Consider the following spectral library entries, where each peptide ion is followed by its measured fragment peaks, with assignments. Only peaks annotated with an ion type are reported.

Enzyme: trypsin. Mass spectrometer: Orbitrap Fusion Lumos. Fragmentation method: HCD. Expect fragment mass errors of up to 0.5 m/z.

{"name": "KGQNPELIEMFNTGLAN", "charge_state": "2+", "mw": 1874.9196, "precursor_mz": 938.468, "ms2": [[187.1,19,"y2-17"],[204.2,39,"y2"],[411.2,29,"b4-17"],[428.3,23,"b4"],[457.3,16,"y5-18"],[475.3,18,"y5"],[505.4,48,"b9^2+"],[589.4,15,"y6"],[644.6,20,"b11^2+"],[654.4,27,"b6"],[701.4,16,"b12^2+"],[767.5,69,"b7"],[768.5,30,"b7 13C"],[780.7,22,"b14^2+"],[852.5,15,"a8"],[880.5,98,"b8"],[881.5,53,"b8 13C"],[1009.6,100,"b9"],[1010.6,57,"b9 13C"],[1122.6,15,"b10-18"],[1140.6,91,"b10"],[1141.6,63,"b10 13C"],[1287.7,75,"b11"],[1288.7,53,"b11 13C"],[1401.7,25,"b12"],[1559.8,25,"b14"],[1560.8,23,"b14 13C"]]}
Confidence in the match: confident